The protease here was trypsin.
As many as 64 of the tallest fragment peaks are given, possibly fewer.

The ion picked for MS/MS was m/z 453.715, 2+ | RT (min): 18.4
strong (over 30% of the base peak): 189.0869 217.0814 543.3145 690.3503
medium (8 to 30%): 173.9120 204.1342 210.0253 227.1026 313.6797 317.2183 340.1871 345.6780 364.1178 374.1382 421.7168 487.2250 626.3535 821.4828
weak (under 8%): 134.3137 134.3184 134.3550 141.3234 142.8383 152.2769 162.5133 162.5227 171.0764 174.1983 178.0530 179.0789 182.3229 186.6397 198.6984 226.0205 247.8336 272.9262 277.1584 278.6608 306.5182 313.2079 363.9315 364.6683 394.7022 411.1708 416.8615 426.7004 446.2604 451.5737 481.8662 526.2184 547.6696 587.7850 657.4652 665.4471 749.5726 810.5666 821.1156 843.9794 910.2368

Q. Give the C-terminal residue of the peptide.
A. Lysine, K.

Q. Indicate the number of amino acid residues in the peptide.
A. The peptide is 8 residues long.

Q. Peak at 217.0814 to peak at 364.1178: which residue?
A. A residue mass of 147.0354, that of methionine (M) with oxidation, matches the observed gap of 147.0364.

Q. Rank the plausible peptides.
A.
  SEM(ox)PEIGK (99%)

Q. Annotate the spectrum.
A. 543.31 is y5+; 690.35 is y6+; 189.09 is a2+; 217.08 is b2+; 204.13 is y2+; 626.35 is y6-CH4SO+; 317.22 is y3+; 421.72 is prec-CH4SO++; 227.10 is int PE; 345.68 is y6++; 313.68 is y6-CH4SO++; 487.23 is int M(ox)PEI; 374.14 is int EM(ox)P; 364.12 is b3+; 340.19 is int PEI; 446.26 is y4+

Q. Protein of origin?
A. AIR synthase domain protein (cbdbA1684, A0A916KNP5), residues 2 to 9.

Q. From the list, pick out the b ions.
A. b2 and b3.

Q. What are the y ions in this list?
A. y2, y3, y4, y5 and y6.

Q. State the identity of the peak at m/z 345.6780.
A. Identity of m/z 345.6780: y6++ - the last 6 residues (MPEIGK), charge 2+.